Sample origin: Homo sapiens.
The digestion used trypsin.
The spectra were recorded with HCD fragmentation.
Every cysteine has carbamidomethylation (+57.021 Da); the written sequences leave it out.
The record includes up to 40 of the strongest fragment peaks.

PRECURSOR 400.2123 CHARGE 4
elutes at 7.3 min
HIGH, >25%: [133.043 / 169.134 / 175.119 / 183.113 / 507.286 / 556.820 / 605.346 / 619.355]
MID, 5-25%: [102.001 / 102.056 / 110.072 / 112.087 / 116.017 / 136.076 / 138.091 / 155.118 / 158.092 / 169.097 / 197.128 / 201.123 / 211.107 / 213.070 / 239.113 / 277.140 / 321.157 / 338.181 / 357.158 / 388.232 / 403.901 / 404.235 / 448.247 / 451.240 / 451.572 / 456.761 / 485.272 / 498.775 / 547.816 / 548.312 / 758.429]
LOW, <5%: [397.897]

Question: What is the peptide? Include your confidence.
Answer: EVCPVTHRPALYR (confident)

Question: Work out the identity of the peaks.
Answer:
a1: 102.056
immonium H: 110.072
immonium R-NH3: 112.087
immonium C(cam): 133.043
immonium Y: 136.076
y1-NH3: 158.092
int PA: 169.097
int PV-CO: 169.134
y1: 175.119
int PV: 197.128
a2: 201.123
b2-H2O: 211.107
int TH: 239.113
y2-NH3: 321.157
y2: 338.181
int VCP: 357.158
y6²⁺: 388.232
y10³⁺: 403.901
y10³⁺ iso1: 404.235
y7-NH3²⁺: 448.247
y7²⁺: 456.761
y8-NH3²⁺: 498.775
y8²⁺: 507.286
y9-H2O²⁺: 547.816
y9²⁺: 556.820
y10²⁺: 605.346
y5: 619.355
y6-NH3: 758.429

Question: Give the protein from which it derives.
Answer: Vacuolar protein sorting-associated protein 72 homolog (VPS72, Q15906), residues 290 to 302.